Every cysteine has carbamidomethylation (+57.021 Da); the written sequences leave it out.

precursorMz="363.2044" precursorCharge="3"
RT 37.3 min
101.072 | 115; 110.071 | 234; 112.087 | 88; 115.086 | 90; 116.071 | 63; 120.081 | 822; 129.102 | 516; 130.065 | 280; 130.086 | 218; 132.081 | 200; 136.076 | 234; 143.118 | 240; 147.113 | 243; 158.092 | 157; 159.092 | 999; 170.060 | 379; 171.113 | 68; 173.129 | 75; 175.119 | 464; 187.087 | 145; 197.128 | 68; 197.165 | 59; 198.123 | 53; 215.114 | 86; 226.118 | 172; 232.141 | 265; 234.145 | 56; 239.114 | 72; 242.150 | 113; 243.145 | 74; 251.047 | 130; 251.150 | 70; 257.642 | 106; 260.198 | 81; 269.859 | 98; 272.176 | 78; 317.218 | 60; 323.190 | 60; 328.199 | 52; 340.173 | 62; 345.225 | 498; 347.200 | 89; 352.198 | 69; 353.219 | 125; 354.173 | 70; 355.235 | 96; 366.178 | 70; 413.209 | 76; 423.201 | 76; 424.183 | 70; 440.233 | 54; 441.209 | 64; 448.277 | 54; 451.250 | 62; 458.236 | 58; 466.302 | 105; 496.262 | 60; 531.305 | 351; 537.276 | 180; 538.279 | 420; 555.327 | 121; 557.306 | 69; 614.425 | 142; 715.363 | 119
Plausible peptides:
  KNSQVWLGR (confident, 99%)
Chemical formula: C48H78N16O13
Matched intensity: 34%
Cleavages seen: 6 of 8
Organism: Homo sapiens
Residues whose order the peaks leave open: K1-N2, S3-Q4
Peak identities: y1 = 175.119, y2 = 232.141, y3 = 345.225, y4 = 531.305, b2 = 243.145, b4 = 458.236, b5 = 557.306, y1-NH3 = 158.092, y2-NH3 = 215.114, y3-NH3 = 328.199, y4-NH3^2+ = 257.642, b2-NH3 = 226.118, b4-NH3 = 441.209, Q immonium = 101.072, R-NH3 immonium = 112.087, W immonium = 159.092

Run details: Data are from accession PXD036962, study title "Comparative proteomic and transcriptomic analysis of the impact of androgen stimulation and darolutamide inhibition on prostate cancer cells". The analysed material came from Homo sapiens. Conditions of this sample: strain: VCaP; material: prostate cancer cell line. Cleaved with trypsin. Acquisition details: instrument Q Exactive Plus, fragmentation HCD.